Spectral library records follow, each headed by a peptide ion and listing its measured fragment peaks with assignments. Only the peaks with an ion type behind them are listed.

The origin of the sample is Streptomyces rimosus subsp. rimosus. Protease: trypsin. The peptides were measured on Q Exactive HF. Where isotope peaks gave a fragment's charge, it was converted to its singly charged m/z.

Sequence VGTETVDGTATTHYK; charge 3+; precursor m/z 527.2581
110.072 605 imm H
129.103 605 a2
130.087 98 y1-NH3
131.082 139 int GT-CO
141.066 148 int GT-H2O
147.113 187 y1
157.098 286 b2
159.077 210 int GT
173.129 410 int TV-CO
185.092 83 int TT-H2O
201.124 146 int TV
203.103 221 int TT
213.088 205 int TE-H2O
231.099 284 int TE
240.136 102 b3-H2O
301.131 103 int HY
310.177 288 y2
340.163 115 int TTH
389.166 116 int GTET
447.235 399 y3
470.226 366 b5-H2O
488.232 141 b5
548.289 254 y4
569.291 92 b6-H2O
649.339 582 y5
702.358 108 y6-H2O
720.370 782 y6
821.420 114 y7
860.430 126 y8-H2O
878.440 642 y8
975.454 283 y9-H2O
993.467 999 y9
1092.534 291 y10
1193.588 138 y11
Conf.: 0.99